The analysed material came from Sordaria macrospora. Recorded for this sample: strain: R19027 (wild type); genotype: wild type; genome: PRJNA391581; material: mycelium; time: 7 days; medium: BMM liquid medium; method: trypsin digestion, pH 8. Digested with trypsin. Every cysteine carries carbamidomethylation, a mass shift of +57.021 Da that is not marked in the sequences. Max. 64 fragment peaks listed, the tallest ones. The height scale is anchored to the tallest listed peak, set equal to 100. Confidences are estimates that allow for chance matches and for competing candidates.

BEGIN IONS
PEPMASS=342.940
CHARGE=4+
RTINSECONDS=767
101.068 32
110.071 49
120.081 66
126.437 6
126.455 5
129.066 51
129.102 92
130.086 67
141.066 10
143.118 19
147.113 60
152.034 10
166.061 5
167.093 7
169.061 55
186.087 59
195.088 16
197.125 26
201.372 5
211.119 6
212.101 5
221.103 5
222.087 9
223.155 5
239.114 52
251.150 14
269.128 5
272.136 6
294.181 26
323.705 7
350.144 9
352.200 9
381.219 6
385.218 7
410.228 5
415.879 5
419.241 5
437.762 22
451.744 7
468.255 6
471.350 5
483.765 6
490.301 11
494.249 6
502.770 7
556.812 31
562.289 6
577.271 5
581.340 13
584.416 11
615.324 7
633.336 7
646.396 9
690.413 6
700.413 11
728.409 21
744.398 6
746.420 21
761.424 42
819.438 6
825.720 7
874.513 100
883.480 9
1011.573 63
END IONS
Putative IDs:
#1 AGQTHLDRPVFK (prob. 99%)
Mods: none | Explained intensity: 68% | Cleavages seen: 9 of 11 | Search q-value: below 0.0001 | Organism: Sordaria macrospora | Precursor neutral mass: 1367.731 Da | Residues the ladder does not order: A1-G2, P9-V10
Peaks accounted for: 147.11: y1 | 294.18: y2 | 490.30: y4 | 646.40: y5 | 323.71: y5(2+) | 761.42: y6 | 381.22: y6(2+) | 874.51: y7 | 437.76: y7(2+) | 1011.57: y8 | 556.81: y9(2+) | 129.07: b2 | 129.10: y1-H2O | 130.09: y1-NH3 | 744.40: y6-NH3 | 239.11: b3-H2O | 186.09: int(GQ) | 223.16: int(HL-CO) | 251.15: int(HL) | 272.14: int(DR) | 352.20: int(THL) | 385.22: int(LDR) | 468.26: int(DRPV) | 110.07: imm. H | 120.08: imm. F